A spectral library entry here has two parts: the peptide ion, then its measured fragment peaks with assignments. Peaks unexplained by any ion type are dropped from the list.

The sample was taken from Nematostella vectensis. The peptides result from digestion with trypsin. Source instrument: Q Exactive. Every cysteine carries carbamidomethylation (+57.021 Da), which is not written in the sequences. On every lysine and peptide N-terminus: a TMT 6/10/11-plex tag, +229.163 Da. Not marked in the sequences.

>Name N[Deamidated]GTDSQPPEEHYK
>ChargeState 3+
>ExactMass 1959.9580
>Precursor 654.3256
Masse 101.0710 Int. 14 Imm-Q; Masse 102.0550 Int. 3 Imm-E; Masse 110.0712 Int. 26 Imm-H; Masse 167.1174 Int. 4 int(PP-CO); Masse 195.1121 Int. 6 int(PP); Masse 216.0974 Int. 4 int(SQ); Masse 227.1016 Int. 6 int(PE); Masse 230.1694 Int. 34 intact tag
Masse 249.0972 Int. 5 int(EH-H2O); Masse 267.1076 Int. 5 int(EH); Masse 324.1540 Int. 11 int(PPE); Masse 345.1959 Int. 49 b1; Masse 356.1439 Int. 4 int(PEE); Masse 376.2745 Int. 33 y1; Masse 394.2174 Int. 8 y4-H2O(2+); Masse 402.2175 Int. 3 b2
Masse 453.1968 Int. 9 int(PPEE); Masse 467.7438 Int. 3 y5(2+); Masse 485.2550 Int. 3 b3-H2O; Masse 493.2020 Int. 3 int(PEEH); Masse 503.2638 Int. 8 b3; Masse 507.2656 Int. 3 y6-H2O(2+); Masse 539.3372 Int. 53 y2; Masse 590.2537 Int. 3 int(PPEEH)
Masse 600.2807 Int. 5 b4-H2O; Masse 618.2911 Int. 44 b4; Masse 676.3955 Int. 49 y3; Masse 677.3271 Int. 3 a5; Masse 687.3116 Int. 18 b5-H2O; Masse 705.3221 Int. 23 b5; Masse 711.8162 Int. 4 b11(2+); Masse 753.3176 Int. 3 int(PPEEHY)
Masse 787.4344 Int. 5 y4-H2O; Masse 805.4407 Int. 7 y4; Masse 815.3703 Int. 18 b6-H2O; Masse 833.3805 Int. 56 b6; Masse 916.4670 Int. 7 y5-H2O; Masse 934.4800 Int. 12 y5; Masse 1031.5321 Int. 73 y6; Masse 1110.5735 Int. 6 y7-H2O
Masse 1128.5848 Int. 100 y7; Masse 1285.5734 Int. 4 b10
END
Reliability: 0.99

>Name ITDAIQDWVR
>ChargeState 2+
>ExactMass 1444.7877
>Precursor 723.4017
Masse 101.0711 Int. 7 Imm-Q; Masse 112.0868 Int. 10 Imm-R-NH3; Masse 158.0916 Int. 12 y1-NH3; Masse 159.0910 Int. 41 Imm-W; Masse 175.1183 Int. 86 y1; Masse 230.1693 Int. 100 intact tag; Masse 244.0918 Int. 11 int(QD); Masse 257.1597 Int. 9 y2-NH3
Masse 274.1865 Int. 6 y2; Masse 315.2578 Int. 27 a1; Masse 343.2531 Int. 28 b1; Masse 430.1713 Int. 3 int(QDW); Masse 443.2385 Int. 5 y3-NH3; Masse 444.3018 Int. 9 b2; Masse 460.2652 Int. 88 y3; Masse 558.2672 Int. 4 y4-NH3
Masse 559.3267 Int. 45 b3; Masse 630.3632 Int. 31 b4; Masse 715.4515 Int. 6 a5; Masse 743.4479 Int. 25 b5; Masse 816.4317 Int. 7 y6; Masse 871.5059 Int. 9 b6; Masse 887.4705 Int. 50 y7; Masse 986.5324 Int. 62 b7
Masse 1002.4902 Int. 5 y8; Masse 1103.5453 Int. 32 y9; Masse 1144.6160 Int. 3 a8; Masse 1172.6018 Int. 7 b8
END
Reliability: 0.99